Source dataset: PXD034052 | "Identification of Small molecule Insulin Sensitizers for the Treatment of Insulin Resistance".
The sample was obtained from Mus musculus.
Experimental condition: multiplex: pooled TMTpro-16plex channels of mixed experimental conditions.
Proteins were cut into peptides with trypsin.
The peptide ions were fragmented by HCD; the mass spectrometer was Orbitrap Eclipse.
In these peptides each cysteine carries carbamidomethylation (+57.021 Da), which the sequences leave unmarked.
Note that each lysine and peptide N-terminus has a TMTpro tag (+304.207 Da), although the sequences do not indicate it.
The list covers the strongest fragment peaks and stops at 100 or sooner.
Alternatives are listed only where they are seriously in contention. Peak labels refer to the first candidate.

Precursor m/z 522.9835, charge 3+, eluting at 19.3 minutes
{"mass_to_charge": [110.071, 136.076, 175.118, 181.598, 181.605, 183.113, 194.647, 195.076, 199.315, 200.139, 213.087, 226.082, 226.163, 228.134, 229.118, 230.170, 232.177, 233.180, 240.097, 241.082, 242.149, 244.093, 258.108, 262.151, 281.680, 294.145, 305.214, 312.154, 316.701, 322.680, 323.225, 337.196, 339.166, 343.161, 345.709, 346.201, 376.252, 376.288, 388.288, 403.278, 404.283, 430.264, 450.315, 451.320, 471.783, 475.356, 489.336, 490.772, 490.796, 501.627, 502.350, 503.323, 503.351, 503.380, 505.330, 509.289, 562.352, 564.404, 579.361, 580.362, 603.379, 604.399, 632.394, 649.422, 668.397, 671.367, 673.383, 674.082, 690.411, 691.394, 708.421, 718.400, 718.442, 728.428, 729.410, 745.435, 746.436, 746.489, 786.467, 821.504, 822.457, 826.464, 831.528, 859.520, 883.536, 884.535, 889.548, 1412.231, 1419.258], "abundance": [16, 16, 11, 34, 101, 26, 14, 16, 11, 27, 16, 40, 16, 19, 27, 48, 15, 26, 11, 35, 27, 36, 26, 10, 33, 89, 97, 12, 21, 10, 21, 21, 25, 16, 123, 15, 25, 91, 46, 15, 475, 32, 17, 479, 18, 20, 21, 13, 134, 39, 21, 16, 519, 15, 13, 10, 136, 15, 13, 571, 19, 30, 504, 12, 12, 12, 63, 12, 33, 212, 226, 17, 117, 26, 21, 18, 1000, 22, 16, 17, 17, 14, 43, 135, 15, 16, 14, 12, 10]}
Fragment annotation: 451.320 -> y1 +K, 226.163 -> y1^2+, 580.362 -> y2 +E, 708.421 -> y3 +Q, 821.504 -> y4 +L, 404.283 -> b1 +V, 503.351 -> b2 +V, 632.394 -> b3 +E, 746.436 -> b4 +N, 859.520 -> b5 +L, 562.352 -> y2-H2O, 281.680 -> y2-H2O^2+, 690.411 -> y3-H2O, 691.394 -> y3-NH3, 345.709 -> y3-H2O^2+, 346.201 -> y3-NH3^2+, 728.428 -> b4-H2O, 729.410 -> b4-NH3, 376.288 -> a1, 475.356 -> a2, 604.399 -> a3, 718.442 -> a4, 831.528 -> a5, 200.139 -> int(NL-CO), 226.082 -> int(EN-H2O), 228.134 -> int(NL), 229.118 -> int(VE), 240.097 -> int(QE-H2O), 242.149 -> int(LQ), 244.093 -> int(EN), 258.108 -> int(QE), 343.161 -> int(VEN), 305.214 -> whole tag
Match: VVENLQEK [firm]
Molecular formula: C57[13C]14H121N13[15N]4O21
Monoisotopic mass: 1565.9274 Da
Error: +0.8 ppm
Share of listed intensity explained: 79%
Bonds covered: 7 of 7
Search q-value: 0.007
Source protein: Junctional cadherin 5-associated protein (Jcad, Q5DTX6)
Protein positions: 1206-1213
Organism: Mus musculus